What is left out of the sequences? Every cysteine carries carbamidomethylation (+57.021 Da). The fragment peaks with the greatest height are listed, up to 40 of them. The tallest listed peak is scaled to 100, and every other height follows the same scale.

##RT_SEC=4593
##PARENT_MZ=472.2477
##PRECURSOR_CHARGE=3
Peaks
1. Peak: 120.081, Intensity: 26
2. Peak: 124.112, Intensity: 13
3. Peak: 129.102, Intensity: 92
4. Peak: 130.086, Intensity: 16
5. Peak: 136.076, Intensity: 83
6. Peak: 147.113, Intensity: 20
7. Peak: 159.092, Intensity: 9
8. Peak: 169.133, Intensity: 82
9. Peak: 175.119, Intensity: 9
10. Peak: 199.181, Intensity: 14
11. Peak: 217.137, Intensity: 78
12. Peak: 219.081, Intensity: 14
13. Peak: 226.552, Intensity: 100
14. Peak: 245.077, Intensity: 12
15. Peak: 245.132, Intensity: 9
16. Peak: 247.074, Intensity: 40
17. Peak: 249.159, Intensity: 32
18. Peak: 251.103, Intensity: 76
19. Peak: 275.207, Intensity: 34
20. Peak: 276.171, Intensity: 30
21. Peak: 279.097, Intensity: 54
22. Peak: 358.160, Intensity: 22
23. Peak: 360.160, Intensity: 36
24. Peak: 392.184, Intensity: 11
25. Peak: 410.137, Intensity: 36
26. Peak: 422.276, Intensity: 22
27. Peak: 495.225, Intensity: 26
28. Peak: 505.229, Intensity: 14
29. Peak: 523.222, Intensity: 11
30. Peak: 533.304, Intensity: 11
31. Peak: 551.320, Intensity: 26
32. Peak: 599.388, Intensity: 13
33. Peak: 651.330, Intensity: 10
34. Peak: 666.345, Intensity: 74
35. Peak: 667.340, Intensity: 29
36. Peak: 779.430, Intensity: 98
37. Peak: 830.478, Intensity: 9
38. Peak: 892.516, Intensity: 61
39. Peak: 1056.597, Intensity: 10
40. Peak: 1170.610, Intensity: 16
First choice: IMDYIIDEFKK - 99%
Mods: none; Formula: C66H103N13O19S; Calculated monoisotopic mass: 1413.7214 Da; Intensity explained: 77%; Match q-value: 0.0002; From protein: Chaperone protein DnaK (dnaK, A0ABX5QS20); Measured neutral mass: 1413.721 Da; Order taken from the database: none
Assignments: 120.081 F immonium, 129.102 y1-18, 130.086 y1-17, 136.076 Y immonium, 147.113 y1, 217.137 a2, 219.081 MD-28 internal, 245.077 DE internal, 245.132 b2, 247.074 MD internal, 251.103 DY-28 internal, 275.207 y2, 276.171 FK internal, 279.097 DY internal, 358.160 IDE internal, 360.160 b3, 392.184 DYI internal, 410.137 MDY internal, 422.276 y3, 495.225 a4, 505.229 IDEF internal, 523.222 b4, 533.304 y4-18, 551.320 y4, 651.330 y10(2+), 666.345 y5, 779.430 y6, 892.516 y7, 1170.610 y9

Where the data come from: Origin (species): Fervidobacterium changbaicum. Experimental condition: strain: CBS-1; genome: CP026721. Enzyme used for proteolysis: trypsin. Spectrometer: Orbitrap Exploris 480.